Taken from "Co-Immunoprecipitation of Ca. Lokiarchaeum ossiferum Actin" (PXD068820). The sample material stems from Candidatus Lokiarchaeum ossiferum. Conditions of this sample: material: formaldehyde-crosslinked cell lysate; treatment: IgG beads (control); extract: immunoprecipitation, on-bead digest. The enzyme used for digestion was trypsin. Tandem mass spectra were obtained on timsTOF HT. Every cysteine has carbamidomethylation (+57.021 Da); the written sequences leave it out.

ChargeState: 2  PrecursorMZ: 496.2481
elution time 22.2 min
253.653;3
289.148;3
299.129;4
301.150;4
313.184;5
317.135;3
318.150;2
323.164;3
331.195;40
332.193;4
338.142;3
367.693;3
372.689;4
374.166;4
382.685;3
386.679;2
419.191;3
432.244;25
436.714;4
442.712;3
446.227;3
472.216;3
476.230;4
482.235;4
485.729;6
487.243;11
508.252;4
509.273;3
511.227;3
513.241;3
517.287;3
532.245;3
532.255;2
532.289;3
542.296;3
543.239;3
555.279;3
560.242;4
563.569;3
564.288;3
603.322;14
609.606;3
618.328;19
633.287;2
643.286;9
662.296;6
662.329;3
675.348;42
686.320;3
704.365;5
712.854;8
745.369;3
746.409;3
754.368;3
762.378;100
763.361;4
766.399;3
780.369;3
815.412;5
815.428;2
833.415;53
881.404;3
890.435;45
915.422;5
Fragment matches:
y3 331.195
y4 432.244
y5 618.328
y6 675.348
y7 762.378
y8 833.415
y9 890.435
b5 374.166
b6 560.242
y3-H2O 313.184
y5-NH3++ 301.150
y7-H2O++ 372.689
y8-H2O 815.412
y9-H2O++ 436.714
b4-H2O 299.129
b7-H2O 643.286
parent-H2O++ 487.243
int. WTPS 472.216
Shortlist:
  TGASGWTPSK: 0.99
PTMs: none
Precursor error: +4.6 ppm
Backbone bonds with an ion: 7 of 9
Protein's organism: Candidatus Lokiarchaeum
Observed mass: 990.482 Da
Order not shown by the fragments: P8-K10